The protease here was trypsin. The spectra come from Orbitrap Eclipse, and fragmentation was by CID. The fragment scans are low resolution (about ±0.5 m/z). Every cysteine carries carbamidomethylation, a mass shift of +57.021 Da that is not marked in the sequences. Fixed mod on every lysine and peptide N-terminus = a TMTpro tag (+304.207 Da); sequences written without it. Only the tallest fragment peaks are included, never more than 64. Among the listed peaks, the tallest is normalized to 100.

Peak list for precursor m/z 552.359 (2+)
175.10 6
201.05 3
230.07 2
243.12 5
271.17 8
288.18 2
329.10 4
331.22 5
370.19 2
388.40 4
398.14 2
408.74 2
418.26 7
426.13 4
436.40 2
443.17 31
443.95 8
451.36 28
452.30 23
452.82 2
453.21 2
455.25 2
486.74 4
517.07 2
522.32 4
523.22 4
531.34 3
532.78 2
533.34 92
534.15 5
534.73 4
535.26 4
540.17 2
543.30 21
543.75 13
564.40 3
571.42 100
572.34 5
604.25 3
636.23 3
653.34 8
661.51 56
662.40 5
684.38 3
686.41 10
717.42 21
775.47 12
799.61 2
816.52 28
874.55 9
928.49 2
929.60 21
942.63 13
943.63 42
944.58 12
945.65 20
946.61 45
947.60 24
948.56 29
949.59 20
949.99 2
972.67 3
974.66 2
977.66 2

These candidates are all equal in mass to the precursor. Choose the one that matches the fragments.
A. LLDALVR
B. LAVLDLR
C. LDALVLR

Candidate C, LDALVLR. Counting the matched b and y ions gives 7 for A, 6 for B and 10 for C.

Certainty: 99%
Fragment assignments:
y1: 175.10
y2: 288.18
y5: 571.42
y6: 686.41
b1: 418.26
b2: 533.34
b3: 604.25
b4: 717.42
b5: 816.52
b6: 929.60
y2-17: 271.17
y3-17: 370.19
parent-18^2: 543.30
b2+i: 534.15
y5+i: 572.34